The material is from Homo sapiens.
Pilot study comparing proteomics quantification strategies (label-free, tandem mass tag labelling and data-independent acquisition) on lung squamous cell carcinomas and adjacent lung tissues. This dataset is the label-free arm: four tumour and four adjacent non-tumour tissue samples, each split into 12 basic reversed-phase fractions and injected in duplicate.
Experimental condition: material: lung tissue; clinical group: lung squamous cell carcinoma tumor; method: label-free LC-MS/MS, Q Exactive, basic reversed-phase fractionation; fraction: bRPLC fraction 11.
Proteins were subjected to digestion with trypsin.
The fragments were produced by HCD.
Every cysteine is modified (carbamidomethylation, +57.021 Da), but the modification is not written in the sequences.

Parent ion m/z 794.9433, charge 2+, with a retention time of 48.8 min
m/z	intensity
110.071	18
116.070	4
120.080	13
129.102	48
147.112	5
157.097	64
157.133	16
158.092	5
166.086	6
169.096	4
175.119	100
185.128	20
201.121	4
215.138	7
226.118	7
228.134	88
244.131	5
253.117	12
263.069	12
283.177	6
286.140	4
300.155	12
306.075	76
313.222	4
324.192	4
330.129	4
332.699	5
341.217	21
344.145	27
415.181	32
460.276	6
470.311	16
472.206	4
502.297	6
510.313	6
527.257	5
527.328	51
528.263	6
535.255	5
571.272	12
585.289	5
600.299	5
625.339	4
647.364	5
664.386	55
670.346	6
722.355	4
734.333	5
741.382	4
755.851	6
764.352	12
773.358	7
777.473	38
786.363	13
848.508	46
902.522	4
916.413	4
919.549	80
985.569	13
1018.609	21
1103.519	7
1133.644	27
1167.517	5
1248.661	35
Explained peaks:
mz,ion
175.119,y1
470.311,y4
527.328,y5
664.386,y6
777.473,y7
848.508,y8
919.549,y9
460.276,y9++
1018.609,y10
1133.644,y11
1248.661,y12
157.097,b1
228.134,b2
341.217,b3
571.272,b5
670.346,b6
741.382,b7
158.092,y1-NH3
647.364,y6-NH3
902.522,y9-NH3
129.102,a1
313.222,a3
157.133,internal AL-CO
185.128,internal AL
286.140,internal DVA
300.155,internal ALD
330.129,internal DDV
344.145,internal LDD
415.181,internal ALDD
110.071,immonium H
Peptide: [Carbamyl]-LALDDVAALHGPVVR, firm, 99%
Modifications: carbamylation on the N-terminus
Elemental formula: C70H117N21O21
Monoisotopic mass: 1587.8733 Da
Mass error: -0.8 ppm
From protein: L-amino-acid oxidase (IL4I1, Q96RQ9)
Location: 418-432
Organism: Homo sapiens
Observed mass: 1587.872 Da